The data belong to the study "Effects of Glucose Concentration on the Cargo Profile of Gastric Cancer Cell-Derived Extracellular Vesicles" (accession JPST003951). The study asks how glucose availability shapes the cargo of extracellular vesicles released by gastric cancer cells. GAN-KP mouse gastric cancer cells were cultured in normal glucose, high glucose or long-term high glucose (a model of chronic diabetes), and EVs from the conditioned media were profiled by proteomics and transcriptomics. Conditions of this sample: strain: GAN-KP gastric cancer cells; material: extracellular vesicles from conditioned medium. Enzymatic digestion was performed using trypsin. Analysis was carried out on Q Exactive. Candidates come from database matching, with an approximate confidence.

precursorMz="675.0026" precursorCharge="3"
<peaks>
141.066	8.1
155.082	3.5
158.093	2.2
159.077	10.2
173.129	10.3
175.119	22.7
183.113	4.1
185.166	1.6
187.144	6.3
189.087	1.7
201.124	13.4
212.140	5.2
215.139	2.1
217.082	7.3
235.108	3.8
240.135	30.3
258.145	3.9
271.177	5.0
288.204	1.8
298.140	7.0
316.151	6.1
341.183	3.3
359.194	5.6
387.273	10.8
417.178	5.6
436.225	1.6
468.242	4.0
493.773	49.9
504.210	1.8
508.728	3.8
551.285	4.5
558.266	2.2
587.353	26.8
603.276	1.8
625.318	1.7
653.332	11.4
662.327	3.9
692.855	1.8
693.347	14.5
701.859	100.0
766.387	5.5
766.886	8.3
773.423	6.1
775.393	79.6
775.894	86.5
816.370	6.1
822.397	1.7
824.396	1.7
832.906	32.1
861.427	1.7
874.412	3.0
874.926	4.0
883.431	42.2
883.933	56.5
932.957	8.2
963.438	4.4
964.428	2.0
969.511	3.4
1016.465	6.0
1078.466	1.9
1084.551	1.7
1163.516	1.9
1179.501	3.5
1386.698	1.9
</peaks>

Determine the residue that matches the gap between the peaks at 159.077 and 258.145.
Delta = 99.068; match: valine (V) (residue mass 99.068).

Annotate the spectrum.
175.119  y1
288.204  y2
387.273  y3
587.353  y5
773.423  y7
493.773  y9++
551.285  y10++
653.332  y12++
701.859  y13++
775.393  y14++
832.906  y15++
883.431  y16++
932.957  y17++
159.077  b2
258.145  b3
359.194  b4
158.093  y1-NH3
271.177  y2-NH3
969.511  y9-NH3
692.855  y13-H2O++
693.347  y13-NH3++
766.387  y14-H2O++
766.886  y14-NH3++
824.396  y15-NH3++
141.066  b2-H2O
240.135  b3-H2O
341.183  b4-H2O
603.276  b6-H2O
155.082  internal-PG
173.129  internal-TV-CO
183.113  internal-TV-H2O
189.087  internal-TD-CO
201.124  internal-TV
217.082  internal-TD
298.140  internal-VTD-H2O
316.151  internal-VTD
417.178  internal-DFPG
775.894  y14++ 13C
883.933  y16++ 13C

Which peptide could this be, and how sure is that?
1. GTVTDFPGFDGRADAEVLR (99%)